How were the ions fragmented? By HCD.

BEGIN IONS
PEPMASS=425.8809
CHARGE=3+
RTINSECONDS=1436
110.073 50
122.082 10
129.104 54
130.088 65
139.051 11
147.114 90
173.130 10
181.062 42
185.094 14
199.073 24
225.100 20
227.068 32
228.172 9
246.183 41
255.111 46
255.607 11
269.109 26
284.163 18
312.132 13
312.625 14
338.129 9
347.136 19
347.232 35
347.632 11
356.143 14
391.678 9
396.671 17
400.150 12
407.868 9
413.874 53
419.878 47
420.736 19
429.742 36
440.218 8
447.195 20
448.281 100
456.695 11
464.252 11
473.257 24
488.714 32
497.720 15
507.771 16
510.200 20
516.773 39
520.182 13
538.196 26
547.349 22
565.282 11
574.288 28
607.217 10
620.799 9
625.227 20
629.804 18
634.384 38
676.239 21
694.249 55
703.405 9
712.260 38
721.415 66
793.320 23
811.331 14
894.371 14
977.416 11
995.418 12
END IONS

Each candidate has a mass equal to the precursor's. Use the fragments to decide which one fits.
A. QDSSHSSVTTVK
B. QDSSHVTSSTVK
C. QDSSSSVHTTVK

A fits best.

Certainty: secure, 99%
What each peak is:
147.114 → y1
246.183 → y2
347.232 → y3
448.281 → y4
547.349 → y5
634.384 → y6
721.415 → y7
429.742 → y8^2
473.257 → y9^2
516.773 → y10^2
574.288 → y11^2
129.104 → y1-18
130.088 → y1-17
228.172 → y2-18
703.405 → y7-18
420.736 → y8-18^2
464.252 → y9-18^2
507.771 → y10-18^2
565.282 → y11-18^2
227.068 → b2-17
400.150 → b4-18
538.196 → b5-17
269.109 → b5-18^2
625.227 → b6-17
312.625 → b6-18^2
712.260 → b7-17
356.143 → b7-18^2
811.331 → b8-17
456.695 → b9-17^2
419.878 → precursor-18^3
225.100 → internal-SH
312.132 → internal-SSH
110.073 → imm(H)